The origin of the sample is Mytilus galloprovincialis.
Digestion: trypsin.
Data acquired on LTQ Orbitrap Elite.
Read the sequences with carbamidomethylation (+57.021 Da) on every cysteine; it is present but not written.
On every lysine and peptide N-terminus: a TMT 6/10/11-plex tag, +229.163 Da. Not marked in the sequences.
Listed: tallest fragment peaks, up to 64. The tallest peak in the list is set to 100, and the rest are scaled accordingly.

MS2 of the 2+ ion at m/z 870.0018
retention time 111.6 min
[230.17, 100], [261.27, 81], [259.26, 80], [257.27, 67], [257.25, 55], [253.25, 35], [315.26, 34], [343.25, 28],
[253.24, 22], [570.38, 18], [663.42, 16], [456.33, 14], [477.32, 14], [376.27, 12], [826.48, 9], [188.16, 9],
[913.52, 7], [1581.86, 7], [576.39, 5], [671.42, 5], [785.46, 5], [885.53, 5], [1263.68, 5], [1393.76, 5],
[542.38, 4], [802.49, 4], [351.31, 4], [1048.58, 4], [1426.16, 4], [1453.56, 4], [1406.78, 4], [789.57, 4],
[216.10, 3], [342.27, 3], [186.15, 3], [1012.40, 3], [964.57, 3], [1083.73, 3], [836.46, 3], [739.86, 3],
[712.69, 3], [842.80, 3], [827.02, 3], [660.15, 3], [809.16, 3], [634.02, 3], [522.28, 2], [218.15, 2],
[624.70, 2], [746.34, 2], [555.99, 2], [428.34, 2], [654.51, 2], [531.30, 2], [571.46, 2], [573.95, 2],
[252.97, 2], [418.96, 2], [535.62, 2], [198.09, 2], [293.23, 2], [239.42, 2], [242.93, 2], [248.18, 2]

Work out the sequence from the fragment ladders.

A precursor at m/z 870.0018 with charge 2+ means a neutral mass of 1737.989 Da.

Here is the y series, read from the C-terminus and starting from water plus a proton (19.018):
y1 376.27: +357.25 = K(+229.16)
y2 477.32: +101.05 = T
y3 576.39: +99.07 = V
y4 663.42: +87.03 = S
y5 826.48: +163.06 = Y
Spacing between the final y ion and MH+: 912.52 = a gap (residues unknown)

b series | from N-terminus | start H+ (1.007):
b1 343.25: +342.24 = L/I with the terminal +229.16
b2 456.33: +113.08 = L/I
b3 570.38: +114.05 = N
b4 671.42: +101.04 = T
b5 785.46: +114.04 = N
b6 913.52: +128.06 = Q

ILNTNQYSVTK is the matched peptide, and its calculated mass is 1738.003 Da. Caveat: nothing in these steps tells L from I.

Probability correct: 0.99
Marked peaks:
230.17 intact tag
315.26 a1
343.25 b1
376.27 y1
428.34 a2
456.33 b2
477.32 y2
542.38 a3
570.38 b3
576.39 y3
663.42 y4
671.42 b4
785.46 b5
826.48 y5
885.53 a6
913.52 b6